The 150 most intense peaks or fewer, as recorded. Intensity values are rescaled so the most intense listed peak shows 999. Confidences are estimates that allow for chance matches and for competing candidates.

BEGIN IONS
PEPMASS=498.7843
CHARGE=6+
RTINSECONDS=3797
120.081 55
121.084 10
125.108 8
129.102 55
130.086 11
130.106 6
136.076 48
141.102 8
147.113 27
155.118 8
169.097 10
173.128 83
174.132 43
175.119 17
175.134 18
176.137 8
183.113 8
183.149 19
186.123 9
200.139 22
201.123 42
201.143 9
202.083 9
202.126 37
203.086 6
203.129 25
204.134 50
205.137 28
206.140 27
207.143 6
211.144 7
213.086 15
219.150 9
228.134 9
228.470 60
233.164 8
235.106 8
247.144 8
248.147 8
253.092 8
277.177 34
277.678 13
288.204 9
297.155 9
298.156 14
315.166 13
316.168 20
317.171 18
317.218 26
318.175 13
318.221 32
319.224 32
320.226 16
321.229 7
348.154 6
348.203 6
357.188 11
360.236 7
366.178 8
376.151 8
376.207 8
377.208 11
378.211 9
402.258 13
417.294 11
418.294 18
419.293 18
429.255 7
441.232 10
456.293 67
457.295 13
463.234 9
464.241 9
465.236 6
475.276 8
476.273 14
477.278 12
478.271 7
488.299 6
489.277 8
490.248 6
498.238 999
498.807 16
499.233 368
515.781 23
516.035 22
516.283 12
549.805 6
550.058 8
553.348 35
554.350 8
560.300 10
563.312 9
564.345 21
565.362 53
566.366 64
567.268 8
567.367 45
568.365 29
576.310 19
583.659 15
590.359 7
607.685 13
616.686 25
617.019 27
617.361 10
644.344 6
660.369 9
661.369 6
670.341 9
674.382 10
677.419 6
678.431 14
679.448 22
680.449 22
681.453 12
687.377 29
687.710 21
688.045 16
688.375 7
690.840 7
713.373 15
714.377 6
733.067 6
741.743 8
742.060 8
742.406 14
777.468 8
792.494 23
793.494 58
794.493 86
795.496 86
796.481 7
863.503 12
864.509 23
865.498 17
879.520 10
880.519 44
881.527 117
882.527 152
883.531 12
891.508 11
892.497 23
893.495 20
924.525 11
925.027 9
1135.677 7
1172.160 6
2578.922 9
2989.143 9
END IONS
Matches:
#1 HDLPLHPAVVKPHLGHVPDYLVPPALR (99%)
Modified residues: none | Formula: C141H219N39O33 | Theoretical neutral mass: 2986.6658 Da | Share of listed intensity explained: 12% | Backbone bonds with an ion: 14 of 26 | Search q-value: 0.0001 | Protein match: Probable ATP-dependent RNA helicase DDX56 (DDX56, Q9NY93) | Neutral mass: 2986.662 Da | Order not fixed by the main ion series: H1-D2, P7-A8, V9-H16, P18-D19, L21-V22, P24-A25
Peaks accounted for: immonium Y = 136.076, y1 = 175.119, b2 = 253.092, y5++ = 277.177, y5++ iso1 = 277.678, y2 = 288.204, b6++ = 357.188, b3 = 366.178, b8++ = 441.232, y4 = 456.293, y4 iso1 = 457.295, b4 = 463.234, y5 = 553.348, y5 iso1 = 554.350, b5 = 576.310, b16+++ = 583.659, b17+++ = 616.686, b17+++ iso1 = 617.019, b19+++ = 687.377, b19+++ iso1 = 687.710, b19+++ iso2 = 688.045, b19+++ iso3 = 688.375, b6 = 713.373, b6 iso1 = 714.377, b20+++ = 741.743, b17++ = 924.525, b17++ iso1 = 925.027

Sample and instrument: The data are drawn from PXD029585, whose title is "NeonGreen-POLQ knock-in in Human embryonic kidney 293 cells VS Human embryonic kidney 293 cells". This one is from Homo sapiens. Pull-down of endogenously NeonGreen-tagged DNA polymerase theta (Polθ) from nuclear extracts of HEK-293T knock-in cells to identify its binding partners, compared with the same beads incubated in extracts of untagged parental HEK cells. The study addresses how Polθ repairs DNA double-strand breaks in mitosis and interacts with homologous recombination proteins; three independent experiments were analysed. Sample conditions: strain: HEK-293T; material: nuclear extract; extract: mNeonGreen-Trap immunoprecipitation. The peptides come from proteins digested with trypsin. Precursors were fragmented using HCD; instrument: Orbitrap Exploris 480.